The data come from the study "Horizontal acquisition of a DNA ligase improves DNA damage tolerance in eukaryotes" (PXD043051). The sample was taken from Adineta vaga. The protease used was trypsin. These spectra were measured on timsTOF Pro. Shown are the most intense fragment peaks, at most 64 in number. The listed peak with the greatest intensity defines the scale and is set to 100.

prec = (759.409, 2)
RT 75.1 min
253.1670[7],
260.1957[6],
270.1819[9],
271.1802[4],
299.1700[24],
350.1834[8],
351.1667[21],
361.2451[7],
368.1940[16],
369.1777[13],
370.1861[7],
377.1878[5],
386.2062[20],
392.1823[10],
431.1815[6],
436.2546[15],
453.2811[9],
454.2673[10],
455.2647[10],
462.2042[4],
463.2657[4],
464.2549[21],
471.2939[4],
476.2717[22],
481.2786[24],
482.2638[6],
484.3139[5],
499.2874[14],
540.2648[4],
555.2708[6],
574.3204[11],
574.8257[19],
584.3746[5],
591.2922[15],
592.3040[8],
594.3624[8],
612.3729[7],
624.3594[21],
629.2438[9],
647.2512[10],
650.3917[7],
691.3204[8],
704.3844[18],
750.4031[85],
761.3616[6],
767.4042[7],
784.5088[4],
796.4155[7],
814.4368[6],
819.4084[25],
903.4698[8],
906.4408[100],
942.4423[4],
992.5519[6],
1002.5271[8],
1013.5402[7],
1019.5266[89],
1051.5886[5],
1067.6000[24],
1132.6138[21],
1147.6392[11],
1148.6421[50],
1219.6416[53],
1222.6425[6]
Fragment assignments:
m/z 260.20: y2
m/z 271.18: a3
m/z 299.17: b3
m/z 361.25: y3
m/z 368.19: b4-18
m/z 369.18: b4-17
m/z 386.21: b4
m/z 471.29: a5
m/z 476.27: y4
m/z 481.28: b5-18
m/z 482.26: b5-17
m/z 499.29: b5
m/z 584.37: a6
m/z 591.29: y5
m/z 594.36: b6-18
m/z 612.37: b6
m/z 704.38: y6
m/z 750.40: precursor-18^2+
m/z 796.42: b8-18
m/z 814.44: b8
m/z 819.41: y7
m/z 906.44: y8
m/z 1019.53: y9
m/z 1132.61: y10
m/z 1219.64: y11
Candidates, best first:
1. QGISIISDIDDTIK [almost certain]
PTMs: none | Chemical formula: C65H112N16O25 | Explained intensity: 60% | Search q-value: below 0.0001 | Observed mass: 1516.803 Da